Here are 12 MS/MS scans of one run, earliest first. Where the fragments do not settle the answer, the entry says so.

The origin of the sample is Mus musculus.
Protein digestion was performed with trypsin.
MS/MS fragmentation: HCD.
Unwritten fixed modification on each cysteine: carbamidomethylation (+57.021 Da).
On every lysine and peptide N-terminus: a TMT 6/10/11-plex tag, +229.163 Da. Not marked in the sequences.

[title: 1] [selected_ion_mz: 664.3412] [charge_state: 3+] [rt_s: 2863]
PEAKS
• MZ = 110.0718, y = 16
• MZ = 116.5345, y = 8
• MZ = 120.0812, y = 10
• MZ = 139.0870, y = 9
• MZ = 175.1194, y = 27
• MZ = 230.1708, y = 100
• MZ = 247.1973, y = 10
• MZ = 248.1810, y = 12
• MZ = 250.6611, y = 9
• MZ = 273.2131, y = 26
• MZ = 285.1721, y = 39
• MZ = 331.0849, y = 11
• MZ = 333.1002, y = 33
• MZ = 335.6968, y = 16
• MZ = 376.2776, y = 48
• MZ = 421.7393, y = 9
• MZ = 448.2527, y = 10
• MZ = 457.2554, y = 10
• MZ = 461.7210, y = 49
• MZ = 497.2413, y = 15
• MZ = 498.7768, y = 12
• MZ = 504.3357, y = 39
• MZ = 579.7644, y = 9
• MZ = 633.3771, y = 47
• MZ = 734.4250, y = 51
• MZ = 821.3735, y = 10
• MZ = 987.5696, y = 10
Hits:
1. RNS[Phospho]TATAM[Oxidation]VTEQK, 95%
Mass error: +2.9 ppm
Protein match: Granule associated Rac and RHOG effector 1 (Garre1, Q8C5X1)
Order taken from the database: R1-N2, S3-M8
Fragment assignments: whole tag at 230.1708, b2^2 at 250.6611, b3-H3PO4^2 at 285.1721, b4-H3PO4^2 at 335.6968, y1 at 376.2776, b6-H3PO4^2 at 421.7393, b7-H3PO4^2 at 457.2554, b6-H2O^2 at 461.7210, b7-H2O^2 at 497.2413, y2 at 504.3357, b8^2 at 579.7644, y3 at 633.3771, y4 at 734.4250, y7-CH4SO at 987.5696

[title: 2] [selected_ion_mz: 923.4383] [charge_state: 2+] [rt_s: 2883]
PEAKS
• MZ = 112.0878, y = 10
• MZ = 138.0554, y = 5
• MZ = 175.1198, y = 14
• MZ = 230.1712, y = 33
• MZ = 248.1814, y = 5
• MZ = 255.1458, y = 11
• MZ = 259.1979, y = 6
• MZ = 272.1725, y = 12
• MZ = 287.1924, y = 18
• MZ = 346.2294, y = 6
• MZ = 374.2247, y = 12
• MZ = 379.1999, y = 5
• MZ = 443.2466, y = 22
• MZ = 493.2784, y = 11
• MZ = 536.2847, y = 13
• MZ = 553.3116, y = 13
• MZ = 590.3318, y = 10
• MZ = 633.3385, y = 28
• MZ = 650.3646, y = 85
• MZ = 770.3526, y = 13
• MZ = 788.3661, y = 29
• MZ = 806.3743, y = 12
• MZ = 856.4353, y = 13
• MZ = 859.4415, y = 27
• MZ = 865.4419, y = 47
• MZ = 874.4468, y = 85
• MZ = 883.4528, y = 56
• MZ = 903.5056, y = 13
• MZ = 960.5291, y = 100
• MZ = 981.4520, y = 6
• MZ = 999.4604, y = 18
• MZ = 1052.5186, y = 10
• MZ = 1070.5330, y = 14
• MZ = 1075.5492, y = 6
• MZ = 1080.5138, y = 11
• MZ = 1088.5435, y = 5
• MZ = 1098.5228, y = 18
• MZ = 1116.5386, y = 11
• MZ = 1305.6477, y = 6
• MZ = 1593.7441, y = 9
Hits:
1. GSS[Phospho]TEDGPGVPPPSPR, 95%
Mass error: +6.1 ppm
Protein match: SH3 and multiple ankyrin repeat domains protein 1 (Shank1, D3YZU1)
Order taken from the database: T4-E5, P8-V10, P12-S14
Fragment assignments: imm(R-NH3) at 112.0878, y1 at 175.1198, whole tag at 230.1712, y2-NH3 at 255.1458, a1 at 259.1979, y2 at 272.1725, b1 at 287.1924, a2 at 346.2294, b2 at 374.2247, internal PPPS at 379.1999, b3-H3PO4 at 443.2466, y5-NH3 at 536.2847, y5 at 553.3116, y6-NH3 at 633.3385, y6 at 650.3646, b6-H3PO4 at 788.3661, parent-H3PO4^2 at 874.4468, y9 at 903.5056, y10 at 960.5291, b9-H3PO4 at 999.4604, y11 at 1075.5492, b10-H3PO4 at 1098.5228, y13 at 1305.6477

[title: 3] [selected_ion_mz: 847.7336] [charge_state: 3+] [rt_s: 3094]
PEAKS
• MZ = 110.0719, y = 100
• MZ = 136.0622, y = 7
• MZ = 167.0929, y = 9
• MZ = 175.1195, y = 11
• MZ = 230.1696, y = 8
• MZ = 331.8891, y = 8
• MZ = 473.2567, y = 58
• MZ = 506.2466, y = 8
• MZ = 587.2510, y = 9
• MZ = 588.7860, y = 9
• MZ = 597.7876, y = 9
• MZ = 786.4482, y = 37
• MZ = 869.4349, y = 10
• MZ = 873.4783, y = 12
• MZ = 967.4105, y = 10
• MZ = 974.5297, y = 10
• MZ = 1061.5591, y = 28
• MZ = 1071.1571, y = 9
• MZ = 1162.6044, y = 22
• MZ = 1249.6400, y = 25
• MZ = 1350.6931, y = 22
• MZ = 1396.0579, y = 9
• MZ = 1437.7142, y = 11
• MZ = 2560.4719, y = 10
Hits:
1. SSS[Phospho]PGAGGGHSTSTSTSPATTLQR, 55%
2. S[Phospho]SSPGAGGGHSTSTSTSPATTLQR, 25%
3. SS[Phospho]SPGAGGGHSTSTSTSPATTLQR, 10%
These differ only in where the modification sits.
Protein match: IQ motif and SEC7 domain-containing protein 2 (Iqsec2, Q5DU25)
Fragment assignments, assuming the first: imm(H) at 110.0719, y1 at 175.1195, whole tag at 230.1696, b3-H3PO4 at 473.2567, b11-H2O^2 at 587.2510, b12-H3PO4^2 at 597.7876, y7 at 786.4482, b9-H3PO4 at 869.4349, y8 at 873.4783, b9 at 967.4105, y9 at 974.5297, y10 at 1061.5591, y11 at 1162.6044, y12 at 1249.6400, y13 at 1350.6931, y14 at 1437.7142

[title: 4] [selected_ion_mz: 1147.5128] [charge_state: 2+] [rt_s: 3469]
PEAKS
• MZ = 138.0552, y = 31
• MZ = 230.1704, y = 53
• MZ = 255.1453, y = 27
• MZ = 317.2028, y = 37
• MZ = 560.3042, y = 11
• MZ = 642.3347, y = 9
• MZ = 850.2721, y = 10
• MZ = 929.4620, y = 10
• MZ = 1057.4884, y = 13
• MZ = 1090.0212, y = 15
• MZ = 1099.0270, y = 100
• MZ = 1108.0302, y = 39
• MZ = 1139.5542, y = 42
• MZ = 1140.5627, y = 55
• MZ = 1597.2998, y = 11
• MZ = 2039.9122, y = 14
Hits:
1. SWGS[Phospho]GGGQEPGGSQAAGGGQPR, 60%
2. none of these, 40%
Fragment assignments: whole tag at 230.1704, y2-NH3 at 255.1453, b1 at 317.2028, b3 at 560.3042, y7 at 642.3347, b9-H3PO4 at 1057.4884, y13 at 1139.5542, y13+i at 1140.5627

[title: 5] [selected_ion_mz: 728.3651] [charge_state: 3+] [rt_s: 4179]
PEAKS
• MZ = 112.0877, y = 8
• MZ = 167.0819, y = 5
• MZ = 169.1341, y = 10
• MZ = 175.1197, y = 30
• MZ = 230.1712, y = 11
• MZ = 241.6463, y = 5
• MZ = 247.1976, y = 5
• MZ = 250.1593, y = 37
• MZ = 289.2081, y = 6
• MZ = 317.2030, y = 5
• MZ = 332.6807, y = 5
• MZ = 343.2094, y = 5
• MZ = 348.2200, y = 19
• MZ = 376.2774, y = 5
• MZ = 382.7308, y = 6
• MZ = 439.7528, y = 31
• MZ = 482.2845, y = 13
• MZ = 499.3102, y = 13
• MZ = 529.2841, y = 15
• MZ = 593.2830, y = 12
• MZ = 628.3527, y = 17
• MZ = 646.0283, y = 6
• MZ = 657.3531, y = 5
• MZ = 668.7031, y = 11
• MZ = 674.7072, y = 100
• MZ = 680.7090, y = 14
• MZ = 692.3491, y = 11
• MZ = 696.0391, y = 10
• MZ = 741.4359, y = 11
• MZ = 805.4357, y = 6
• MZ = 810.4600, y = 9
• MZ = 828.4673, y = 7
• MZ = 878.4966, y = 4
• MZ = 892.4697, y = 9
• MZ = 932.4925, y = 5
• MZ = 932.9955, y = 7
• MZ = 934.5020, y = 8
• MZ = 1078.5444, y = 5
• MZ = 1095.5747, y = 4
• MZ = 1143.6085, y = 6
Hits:
1. SM[Oxidation]EVLSVTDGGS[Phospho]PVPARR, 99%
Mass error: +3.6 ppm
Protein match: Serine/threonine-protein kinase BRSK2 (Brsk2, Q69Z98)
Order taken from the database: M2-E3, V7-S12, P13-V14, P15-R17
Fragment assignments: imm(R-NH3) at 112.0877, y1 at 175.1197, whole tag at 230.1712, y4-NH3^2 at 241.6463, y4^2 at 250.1593, a1 at 289.2081, b1 at 317.2030, y6^2 at 348.2200, y7-H3PO4^2 at 382.7308, y9-H3PO4^2 at 439.7528, y4-NH3 at 482.2845, y4 at 499.3102, b3-CH4SO at 529.2841, b3 at 593.2830, b4-CH4SO at 628.3527, b4 at 692.3491, b5-CH4SO at 741.4359, b5 at 805.4357, b6-CH4SO at 828.4673, y9-H3PO4 at 878.4966, b6 at 892.4697, b9-CH4SO at 1143.6085

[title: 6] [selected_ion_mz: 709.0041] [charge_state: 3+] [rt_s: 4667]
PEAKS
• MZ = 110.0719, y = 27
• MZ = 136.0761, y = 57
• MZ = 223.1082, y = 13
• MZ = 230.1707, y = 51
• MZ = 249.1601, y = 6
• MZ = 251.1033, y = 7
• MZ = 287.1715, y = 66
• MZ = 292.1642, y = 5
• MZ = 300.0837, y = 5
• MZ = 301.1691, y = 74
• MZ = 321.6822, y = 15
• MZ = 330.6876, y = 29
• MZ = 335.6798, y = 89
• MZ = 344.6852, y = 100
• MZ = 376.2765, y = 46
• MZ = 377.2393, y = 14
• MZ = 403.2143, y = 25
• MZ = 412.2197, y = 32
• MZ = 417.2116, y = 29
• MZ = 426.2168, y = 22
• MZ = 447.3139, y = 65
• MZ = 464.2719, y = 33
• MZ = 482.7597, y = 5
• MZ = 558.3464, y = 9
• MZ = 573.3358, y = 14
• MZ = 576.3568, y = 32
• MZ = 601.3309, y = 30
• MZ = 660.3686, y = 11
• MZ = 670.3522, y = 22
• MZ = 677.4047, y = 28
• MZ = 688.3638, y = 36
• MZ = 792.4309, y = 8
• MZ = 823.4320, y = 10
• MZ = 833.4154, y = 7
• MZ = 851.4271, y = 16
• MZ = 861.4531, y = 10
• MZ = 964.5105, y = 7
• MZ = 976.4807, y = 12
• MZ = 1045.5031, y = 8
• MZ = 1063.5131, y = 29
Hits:
1. FSHSYLSDS[Phospho]DTEAK, 90%
2. FSHSYLS[Phospho]DSDTEAK, 10%
These differ only in where the modification sits.
Mass error: +4.1 ppm
Protein match: Unconventional myosin-XVIIIa (Myo18a, Q9JMH9)
Order taken from the database: S7-S9
Fragment assignments, assuming the first: imm(H) at 110.0719, imm(Y) at 136.0761, internal SY-CO at 223.1082, whole tag at 230.1707, internal SY at 251.1033, b3-H2O^2 at 292.1642, b3^2 at 301.1691, b4-H2O^2 at 335.6798, b4^2 at 344.6852, y1 at 376.2765, b1 at 377.2393, b5-H2O^2 at 417.2116, b5^2 at 426.2168, y2 at 447.3139, b2 at 464.2719, b6^2 at 482.7597, y3-H2O at 558.3464, a3 at 573.3358, y3 at 576.3568, b3 at 601.3309, a4 at 660.3686, b4-H2O at 670.3522, y4 at 677.4047, b4 at 688.3638, y5 at 792.4309, a5 at 823.4320, b5-H2O at 833.4154, b5 at 851.4271, y6-H3PO4 at 861.4531, b6 at 964.5105, y7-H3PO4 at 976.4807, y8-H3PO4 at 1063.5131

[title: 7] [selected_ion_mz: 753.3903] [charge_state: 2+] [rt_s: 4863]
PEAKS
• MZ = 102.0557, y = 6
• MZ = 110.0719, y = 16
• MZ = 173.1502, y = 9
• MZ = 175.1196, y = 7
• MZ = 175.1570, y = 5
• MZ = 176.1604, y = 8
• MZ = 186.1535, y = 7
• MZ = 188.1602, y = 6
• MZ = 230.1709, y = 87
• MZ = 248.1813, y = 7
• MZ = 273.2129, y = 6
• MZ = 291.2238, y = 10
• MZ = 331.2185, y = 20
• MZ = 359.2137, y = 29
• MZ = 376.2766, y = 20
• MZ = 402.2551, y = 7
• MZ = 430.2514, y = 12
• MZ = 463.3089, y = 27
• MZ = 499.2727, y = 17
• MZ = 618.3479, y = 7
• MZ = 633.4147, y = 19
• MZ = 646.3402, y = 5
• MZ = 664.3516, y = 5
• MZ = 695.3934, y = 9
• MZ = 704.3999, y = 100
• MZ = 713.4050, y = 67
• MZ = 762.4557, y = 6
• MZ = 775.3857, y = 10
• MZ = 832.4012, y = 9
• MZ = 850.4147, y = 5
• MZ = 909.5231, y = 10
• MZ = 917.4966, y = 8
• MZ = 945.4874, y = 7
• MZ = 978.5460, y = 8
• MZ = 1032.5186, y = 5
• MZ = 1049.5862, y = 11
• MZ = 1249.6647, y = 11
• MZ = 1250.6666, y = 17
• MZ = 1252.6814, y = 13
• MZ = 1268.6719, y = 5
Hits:
1. EAS[Phospho]FEGISK, 99%
Mass error: +5.3 ppm
Protein match: Xaa-Pro dipeptidase (Pepd, Q11136)
Order taken from the database: G6-I7
Fragment assignments: imm(E) at 102.0557, whole tag at 230.1709, a1 at 331.2185, b1 at 359.2137, y1 at 376.2766, a2 at 402.2551, b2 at 430.2514, y2 at 463.3089, b3-H3PO4 at 499.2727, y4 at 633.4147, b4-H3PO4 at 646.3402, parent-H3PO4^2 at 704.3999, y5 at 762.4557, b5-H3PO4 at 775.3857, b6-H3PO4 at 832.4012, y6 at 909.5231, b7-H3PO4 at 945.4874, y7-H3PO4 at 978.5460, b8-H3PO4 at 1032.5186, y8-H3PO4 at 1049.5862

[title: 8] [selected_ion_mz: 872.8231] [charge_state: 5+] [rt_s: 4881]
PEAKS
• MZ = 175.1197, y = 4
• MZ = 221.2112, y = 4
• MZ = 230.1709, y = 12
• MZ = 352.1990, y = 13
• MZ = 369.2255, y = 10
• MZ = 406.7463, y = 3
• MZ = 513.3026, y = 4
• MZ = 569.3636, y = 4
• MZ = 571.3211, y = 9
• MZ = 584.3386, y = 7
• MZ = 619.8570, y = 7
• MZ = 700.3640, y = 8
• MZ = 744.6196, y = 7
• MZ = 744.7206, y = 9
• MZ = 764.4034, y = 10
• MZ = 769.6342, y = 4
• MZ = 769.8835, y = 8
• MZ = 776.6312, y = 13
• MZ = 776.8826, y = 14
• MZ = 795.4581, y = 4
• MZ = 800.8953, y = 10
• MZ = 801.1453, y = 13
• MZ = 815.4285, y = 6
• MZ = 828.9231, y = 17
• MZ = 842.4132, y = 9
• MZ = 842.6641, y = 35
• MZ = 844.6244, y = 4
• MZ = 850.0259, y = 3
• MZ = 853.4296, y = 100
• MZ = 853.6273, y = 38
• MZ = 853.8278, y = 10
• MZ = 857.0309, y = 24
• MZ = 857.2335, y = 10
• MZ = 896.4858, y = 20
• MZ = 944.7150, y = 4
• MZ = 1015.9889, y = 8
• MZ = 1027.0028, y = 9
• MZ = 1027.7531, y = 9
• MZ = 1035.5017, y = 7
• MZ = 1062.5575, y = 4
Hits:
1. TVRPEVNAAASSDEVCDGDREKEEPPS[Phospho]PVETTPPR, 90%
Mass error: +1.4 ppm
Protein match: Lysine-specific demethylase PHF2 (Phf2, Q9WTU0)
Order taken from the database: T1-E5, V6-N7, S11-D13, V15-D17, G18-S27, P28-V29
Fragment assignments: y1 at 175.1197, whole tag at 230.1709, y3-NH3 at 352.1990, y3 at 369.2255, b5^2 at 406.7463, b7^2 at 513.3026, b3-NH3 at 569.3636, y5 at 571.3211, b9^2 at 584.3386, b10^2 at 619.8570, y6 at 700.3640, b13^2 at 764.4034, b5-NH3 at 795.4581, b14^2 at 828.9231, y8 at 896.4858, b17^2 at 1015.9889, b18-H2O^2 at 1035.5017, y10-H3PO4 at 1062.5575

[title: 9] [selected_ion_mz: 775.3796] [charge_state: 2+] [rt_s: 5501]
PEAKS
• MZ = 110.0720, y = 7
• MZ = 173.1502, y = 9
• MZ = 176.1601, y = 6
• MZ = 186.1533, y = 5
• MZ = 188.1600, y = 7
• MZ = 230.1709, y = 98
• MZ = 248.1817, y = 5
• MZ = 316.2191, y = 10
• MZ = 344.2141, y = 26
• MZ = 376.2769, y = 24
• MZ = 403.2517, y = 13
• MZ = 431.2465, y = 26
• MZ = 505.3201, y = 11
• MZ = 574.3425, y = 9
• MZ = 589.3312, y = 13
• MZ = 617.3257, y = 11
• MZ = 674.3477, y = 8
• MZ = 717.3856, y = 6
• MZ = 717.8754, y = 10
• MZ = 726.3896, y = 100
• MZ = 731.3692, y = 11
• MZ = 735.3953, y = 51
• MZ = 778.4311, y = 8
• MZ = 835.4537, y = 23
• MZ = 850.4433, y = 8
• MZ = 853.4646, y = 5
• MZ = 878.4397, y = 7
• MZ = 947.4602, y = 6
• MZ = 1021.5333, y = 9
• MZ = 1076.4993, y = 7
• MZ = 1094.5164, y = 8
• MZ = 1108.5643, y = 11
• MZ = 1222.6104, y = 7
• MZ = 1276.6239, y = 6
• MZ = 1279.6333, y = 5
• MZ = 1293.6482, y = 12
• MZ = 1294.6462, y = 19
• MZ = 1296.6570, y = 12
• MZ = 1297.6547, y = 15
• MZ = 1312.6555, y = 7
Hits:
1. NSWGGFS[Phospho]EK, 99%
Mass error: +4.3 ppm
Protein match: Atlastin-1 (Atl1, Q8BH66)
Order taken from the database: none
Fragment assignments: whole tag at 230.1709, a1 at 316.2191, b1 at 344.2141, y1 at 376.2769, a2 at 403.2517, b2 at 431.2465, y2 at 505.3201, y3-H3PO4 at 574.3425, a3 at 589.3312, b3 at 617.3257, b4 at 674.3477, parent-H3PO4^2 at 726.3896, b5 at 731.3692, y5-H3PO4 at 778.4311, y6-H3PO4 at 835.4537, a6 at 850.4433, b6 at 878.4397, b7-H3PO4 at 947.4602, y7-H3PO4 at 1021.5333, b8-H3PO4 at 1076.4993, y8-H3PO4 at 1108.5643

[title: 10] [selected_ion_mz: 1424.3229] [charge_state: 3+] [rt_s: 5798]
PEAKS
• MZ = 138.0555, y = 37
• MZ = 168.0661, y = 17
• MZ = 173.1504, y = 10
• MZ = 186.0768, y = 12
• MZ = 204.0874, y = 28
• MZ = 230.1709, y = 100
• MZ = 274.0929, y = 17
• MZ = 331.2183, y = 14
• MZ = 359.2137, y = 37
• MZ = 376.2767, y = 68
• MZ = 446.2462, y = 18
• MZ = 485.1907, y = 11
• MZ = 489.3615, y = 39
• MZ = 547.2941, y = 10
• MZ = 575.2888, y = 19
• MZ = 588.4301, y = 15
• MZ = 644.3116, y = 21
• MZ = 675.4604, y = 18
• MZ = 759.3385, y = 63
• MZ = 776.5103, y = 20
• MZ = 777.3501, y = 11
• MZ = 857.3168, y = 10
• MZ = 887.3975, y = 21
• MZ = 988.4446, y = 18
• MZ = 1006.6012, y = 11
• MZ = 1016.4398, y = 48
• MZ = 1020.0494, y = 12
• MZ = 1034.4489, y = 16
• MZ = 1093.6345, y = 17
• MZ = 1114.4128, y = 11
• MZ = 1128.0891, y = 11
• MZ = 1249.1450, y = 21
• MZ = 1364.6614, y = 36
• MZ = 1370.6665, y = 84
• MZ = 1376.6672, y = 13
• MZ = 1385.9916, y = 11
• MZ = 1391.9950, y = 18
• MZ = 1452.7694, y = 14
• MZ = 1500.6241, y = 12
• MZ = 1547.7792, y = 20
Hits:
1. ESES[Phospho]DQEPEEEIGM[Oxidation]TSEKNDETESTETSVLK, 98%
Mass error: +3.0 ppm
Protein match: Ankyrin-2 (Ank2, Q8C8R3)
Order taken from the database: S4-D5, Q6-E7, P8-T15, S16-E17, K18-D20, E21-E23, T25-E26
Fragment assignments: whole tag at 230.1709, a1 at 331.2183, b1 at 359.2137, y1 at 376.2767, b2 at 446.2462, internal EPEE at 485.1907, y2 at 489.3615, a3 at 547.2941, b3 at 575.2888, y3 at 588.4301, b4-H3PO4 at 644.3116, y4 at 675.4604, b5-H3PO4 at 759.3385, y5 at 776.5103, b5 at 857.3168, b6-H3PO4 at 887.3975, y7 at 1006.6012, b7-H3PO4 at 1016.4398, y14^2 at 1020.0494, y8 at 1093.6345, b7 at 1114.4128, y16^2 at 1128.0891, y11 at 1452.7694, b11-H3PO4 at 1500.6241

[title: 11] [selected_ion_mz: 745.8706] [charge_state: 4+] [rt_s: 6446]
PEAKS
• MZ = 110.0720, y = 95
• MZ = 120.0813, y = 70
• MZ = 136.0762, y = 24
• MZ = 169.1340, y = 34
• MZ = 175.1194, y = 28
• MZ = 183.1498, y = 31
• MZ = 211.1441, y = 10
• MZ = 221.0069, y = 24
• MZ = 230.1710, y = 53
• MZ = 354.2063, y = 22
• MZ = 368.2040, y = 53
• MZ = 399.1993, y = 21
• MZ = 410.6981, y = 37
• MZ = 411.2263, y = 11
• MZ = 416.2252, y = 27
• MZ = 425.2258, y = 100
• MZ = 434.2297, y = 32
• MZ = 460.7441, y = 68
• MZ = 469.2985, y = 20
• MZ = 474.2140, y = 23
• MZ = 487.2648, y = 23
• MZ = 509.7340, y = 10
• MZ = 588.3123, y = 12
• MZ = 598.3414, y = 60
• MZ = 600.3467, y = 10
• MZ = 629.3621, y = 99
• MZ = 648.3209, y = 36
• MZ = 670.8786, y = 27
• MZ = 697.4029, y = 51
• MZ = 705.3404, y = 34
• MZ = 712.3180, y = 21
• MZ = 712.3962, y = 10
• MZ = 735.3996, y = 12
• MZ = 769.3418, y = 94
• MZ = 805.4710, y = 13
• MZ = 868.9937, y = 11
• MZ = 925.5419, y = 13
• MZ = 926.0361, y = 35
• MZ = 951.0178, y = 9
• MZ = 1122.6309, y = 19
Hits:
1. GM[Oxidation]YDGPVFDLTTT[Phospho]PKGGTPAGSTR, 80%
2. none of these, 20%
Fragment assignments: imm(F) at 120.0813, imm(Y) at 136.0762, y1 at 175.1194, whole tag at 230.1710, b2 at 434.2297, y6 at 588.3123, y11^2 at 629.3621, b4-CH4SO at 648.3209, y12-H3PO4^2 at 670.8786, b5-CH4SO at 705.3404, b4 at 712.3180, b5 at 769.3418

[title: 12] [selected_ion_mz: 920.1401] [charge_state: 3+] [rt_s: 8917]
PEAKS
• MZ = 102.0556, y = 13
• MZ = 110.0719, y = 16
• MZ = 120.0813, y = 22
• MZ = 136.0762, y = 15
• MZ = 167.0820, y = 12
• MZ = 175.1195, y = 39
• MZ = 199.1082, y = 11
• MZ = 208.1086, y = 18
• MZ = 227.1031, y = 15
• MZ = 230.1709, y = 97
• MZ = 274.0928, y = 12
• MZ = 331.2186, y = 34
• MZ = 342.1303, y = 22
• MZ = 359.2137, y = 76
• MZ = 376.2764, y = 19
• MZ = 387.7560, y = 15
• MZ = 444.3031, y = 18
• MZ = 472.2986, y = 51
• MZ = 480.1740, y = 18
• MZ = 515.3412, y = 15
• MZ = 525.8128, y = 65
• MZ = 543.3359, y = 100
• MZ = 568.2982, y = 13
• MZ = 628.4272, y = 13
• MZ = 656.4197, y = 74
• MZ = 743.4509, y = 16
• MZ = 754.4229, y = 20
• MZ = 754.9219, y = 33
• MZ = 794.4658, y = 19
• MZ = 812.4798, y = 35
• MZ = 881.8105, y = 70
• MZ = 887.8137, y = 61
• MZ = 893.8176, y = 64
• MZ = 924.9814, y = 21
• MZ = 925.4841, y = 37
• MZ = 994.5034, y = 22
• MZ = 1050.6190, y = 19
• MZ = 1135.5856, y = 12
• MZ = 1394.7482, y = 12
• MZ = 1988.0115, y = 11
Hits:
1. ELALSS[Phospho]PEDLTQDFEELKR, 98%
Mass error: +3.8 ppm
Protein match: Microtubule-associated protein 1A (Map1a, Q9QYR6)
Order taken from the database: P7-D9, T11-D13, F14-E15, E16-K18
Fragment assignments: imm(E) at 102.0556, imm(F) at 120.0813, y1 at 175.1195, internal PE-CO at 199.1082, internal PE at 227.1031, whole tag at 230.1709, a1 at 331.2186, internal PED at 342.1303, b1 at 359.2137, y4^2 at 387.7560, a2 at 444.3031, b2 at 472.2986, a3 at 515.3412, y6^2 at 525.8128, b3 at 543.3359, a4 at 628.4272, b4 at 656.4197, b5 at 743.4509, y10^2 at 754.4229, y10^2+i at 754.9219, b6-H3PO4 at 812.4798, y13^2 at 924.9814, y13^2+i at 925.4841, y6 at 1050.6190, y9 at 1394.7482